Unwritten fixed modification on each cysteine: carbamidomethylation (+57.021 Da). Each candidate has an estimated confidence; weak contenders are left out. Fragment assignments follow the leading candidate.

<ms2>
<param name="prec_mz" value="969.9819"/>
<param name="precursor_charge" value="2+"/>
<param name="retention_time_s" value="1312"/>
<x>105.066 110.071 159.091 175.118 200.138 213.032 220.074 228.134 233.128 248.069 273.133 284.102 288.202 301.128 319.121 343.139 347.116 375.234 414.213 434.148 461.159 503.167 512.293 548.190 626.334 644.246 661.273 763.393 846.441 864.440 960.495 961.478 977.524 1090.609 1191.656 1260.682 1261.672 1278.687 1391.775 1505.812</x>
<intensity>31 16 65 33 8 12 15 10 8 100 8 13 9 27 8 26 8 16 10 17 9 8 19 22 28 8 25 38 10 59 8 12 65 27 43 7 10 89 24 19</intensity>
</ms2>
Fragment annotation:
110.071 → immonium H
159.091 → immonium W
175.118 → y1
200.138 → internal-NL-CO
220.074 → a2
228.134 → internal-NL
248.069 → b2
273.133 → internal-WN-CO
288.202 → y2
301.128 → internal-WN
319.121 → internal-CW-CO
347.116 → internal-CW
375.234 → y3
414.213 → internal-WNL
434.148 → b3
461.159 → internal-CWN
512.293 → y4
548.190 → b4
626.334 → y5
644.246 → b5-NH3
661.273 → b5
763.393 → y6
846.441 → y14++
864.440 → y7
960.495 → y8-NH3
977.524 → y8
1090.609 → y9
1191.656 → y10
1260.682 → y11-H2O
1278.687 → y11
1391.775 → y12
1505.812 → y13
Match: SCWNLSTILTHNHSLR (confidence 0.99)
Formula: C83H131N27O25S | Monoisotopic mass: 1937.9530 Da | Bonds covered: 14 of 15 | From protein: NACHT, LRR and PYD domains-containing protein 3 (Nlrp3, Q8R4B8) | Specificity: one end was not made by the enzyme

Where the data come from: organism=Mus musculus. Peptides were generated by digestion with trypsin. MS instrument: Q Exactive HF | fragmentation: HCD.